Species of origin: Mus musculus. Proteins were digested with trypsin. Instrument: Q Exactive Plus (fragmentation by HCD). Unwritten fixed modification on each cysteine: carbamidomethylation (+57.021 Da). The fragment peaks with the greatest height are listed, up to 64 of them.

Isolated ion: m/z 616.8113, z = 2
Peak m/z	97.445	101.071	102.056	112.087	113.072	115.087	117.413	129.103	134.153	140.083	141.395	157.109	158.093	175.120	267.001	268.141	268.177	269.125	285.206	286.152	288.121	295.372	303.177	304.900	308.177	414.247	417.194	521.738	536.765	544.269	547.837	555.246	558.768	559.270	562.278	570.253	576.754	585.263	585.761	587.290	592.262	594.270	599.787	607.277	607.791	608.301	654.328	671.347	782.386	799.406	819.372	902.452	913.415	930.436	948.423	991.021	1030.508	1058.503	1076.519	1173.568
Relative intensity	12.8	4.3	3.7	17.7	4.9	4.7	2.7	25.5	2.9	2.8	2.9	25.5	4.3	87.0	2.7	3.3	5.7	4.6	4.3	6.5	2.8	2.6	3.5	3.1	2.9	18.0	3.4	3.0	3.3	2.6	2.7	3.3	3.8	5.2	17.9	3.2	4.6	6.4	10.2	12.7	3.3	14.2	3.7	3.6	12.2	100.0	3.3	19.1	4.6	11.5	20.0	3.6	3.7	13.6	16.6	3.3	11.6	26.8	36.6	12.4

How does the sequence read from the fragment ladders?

Since the precursor at m/z 616.8113 has charge 2+, its neutral mass is 1231.608 Da.

Here is the y series, read from the C-terminus and starting from water plus a proton (19.018):
y1 175.120: +156.102 = R
y2 303.177: +128.057 = Q
y4 562.278: +259.101 = a gap that fits C(+57.02) + V, or M + Q (order open)
y6 819.372: +257.094 = a gap that fits C(+57.02) + P, or E + Q (order open)
y7 948.423: +129.051 = E
y8 1076.519: +128.096 = K
Step from the final y ion to the whole peptide (MH+): 156.10 = R

b series, N-terminal end first, starting from the mass of a proton (1.007):
b2 285.206: +284.199 = a gap that fits K + R (order open)
b3 414.247: +129.041 = E
b5 671.347: +257.100 = a gap that fits A + W, or C(+57.02) + P, or E + Q (order open)
b6 799.406: +128.059 = Q
b7 930.436: +131.030 = M
b8 1058.503: +128.067 = Q
Delta mass, final b ion to full peptide (MH+ minus water): 156.10 = R

Sequence with mass gaps: RKE<gap 257.100>QMQR.

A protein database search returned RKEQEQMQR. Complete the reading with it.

257.100: QE, 257.101 by calculation
Whole peptide: calculated 1231.609 Da, measured 1231.608.

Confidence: 99%
Ion assignments:
- 101.071: imm(Q)
- 102.056: imm(E)
- 112.087: imm(R-NH3)
- 157.109: y1-H2O
- 158.093: y1-NH3
- 175.120: y1
- 268.177: b2-NH3
- 285.206: b2
- 286.152: y2-NH3
- 303.177: y2
- 414.247: b3
- 417.194: y3-NH3
- 544.269: y4-H2O
- 562.278: y4
- 608.301: precursor-NH3²⁺
- 654.328: b5-NH3
- 671.347: b5
- 782.386: b6-NH3
- 799.406: b6
- 819.372: y6
- 902.452: a7
- 913.415: b7-NH3
- 930.436: b7
- 948.423: y7
- 1030.508: a8
- 1058.503: b8
- 1076.519: y8